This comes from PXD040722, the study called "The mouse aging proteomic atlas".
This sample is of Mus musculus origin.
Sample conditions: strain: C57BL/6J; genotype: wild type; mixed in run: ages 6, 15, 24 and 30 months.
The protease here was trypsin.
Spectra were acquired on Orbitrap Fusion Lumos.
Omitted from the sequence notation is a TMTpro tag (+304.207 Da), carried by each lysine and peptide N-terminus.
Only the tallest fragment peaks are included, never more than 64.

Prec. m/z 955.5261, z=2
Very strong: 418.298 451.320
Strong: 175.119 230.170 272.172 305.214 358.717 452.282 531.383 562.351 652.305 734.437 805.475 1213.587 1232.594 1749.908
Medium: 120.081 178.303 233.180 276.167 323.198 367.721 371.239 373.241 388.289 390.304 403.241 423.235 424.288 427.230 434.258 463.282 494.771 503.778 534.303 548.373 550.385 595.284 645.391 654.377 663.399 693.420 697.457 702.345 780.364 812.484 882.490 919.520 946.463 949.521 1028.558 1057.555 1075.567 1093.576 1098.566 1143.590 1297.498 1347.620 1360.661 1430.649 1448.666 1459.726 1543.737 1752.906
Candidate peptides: {"FTTLDTDDFVK": "99%"}
Mods: only the fixed ones
Calculated monoisotopic mass: 1909.0330 Da
Precursor mass error: +2.4 ppm
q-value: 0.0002
Measured neutral mass: 1909.038 Da
Matched peaks: 451.32: y1, 550.39: y2, 697.46: y3, 812.48: y4, 1028.56: y6, 1143.59: y7, 452.28: b1, 654.38: b3, 882.49: b5, 1098.57: b7, 1213.59: b8, 1360.66: b9, 1459.73: b10, 424.29: a1, 120.08: immonium F, 305.21: tag ion